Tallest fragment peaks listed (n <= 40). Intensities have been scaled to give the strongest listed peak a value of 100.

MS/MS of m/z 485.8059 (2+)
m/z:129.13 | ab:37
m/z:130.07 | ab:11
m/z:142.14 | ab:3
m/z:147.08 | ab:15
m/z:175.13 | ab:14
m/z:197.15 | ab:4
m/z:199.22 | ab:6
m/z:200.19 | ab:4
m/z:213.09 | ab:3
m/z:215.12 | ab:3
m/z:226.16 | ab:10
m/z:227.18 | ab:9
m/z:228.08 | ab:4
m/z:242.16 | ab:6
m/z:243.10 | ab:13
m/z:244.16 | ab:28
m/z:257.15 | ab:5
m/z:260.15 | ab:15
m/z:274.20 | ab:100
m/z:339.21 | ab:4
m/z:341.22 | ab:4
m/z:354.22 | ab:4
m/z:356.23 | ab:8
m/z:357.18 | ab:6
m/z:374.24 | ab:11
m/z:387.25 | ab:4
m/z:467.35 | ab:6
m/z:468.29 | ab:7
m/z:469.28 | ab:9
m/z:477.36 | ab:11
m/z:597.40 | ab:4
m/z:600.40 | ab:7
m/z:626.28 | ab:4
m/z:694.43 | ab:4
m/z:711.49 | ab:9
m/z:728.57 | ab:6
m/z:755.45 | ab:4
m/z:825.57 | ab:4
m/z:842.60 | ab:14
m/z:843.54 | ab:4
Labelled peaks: {"147.08": "y1 +K", "260.15": "y2 +L", "374.24": "y3 +N", "244.16": "y4^2 +I", "600.40": "y5 +L", "728.57": "y6 +Q", "842.60": "y7 +N", "243.10": "b2 +KN", "597.40": "b5 +QLI", "711.49": "b6 +N", "129.13": "y1-H2O", "242.16": "y2-H2O", "469.28": "y4-H2O", "825.57": "y7-NH3", "226.16": "b2-NH3", "354.22": "b3-NH3", "467.35": "b4-NH3", "694.43": "b6-NH3", "215.12": "a2", "356.23": "y3-H2O or b6^2", "843.54": "y7 iso1"}
Call: KNQLINLK (prob. 99%)
Elemental formula: C43H79N13O12 | Error: +0.1 ppm | Matched intensity: 51% | Backbone bonds with an ion: 7 of 7 | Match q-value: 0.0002 | From protein: Phosphoenolpyruvate-protein phosphotransferase (ptsI, Q9WXI6) | Protein positions: 250-257 | Neutral mass: 969.597 Da | Order taken from the database: none

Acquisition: Source species: Buchnera aphidicola str. APS (Acyrthosiphon pisum). enzyme=trypsin. The mass spectrometer was Orbitrap Fusion. Fragments were measured at unit resolution, so match them within 0.5 m/z.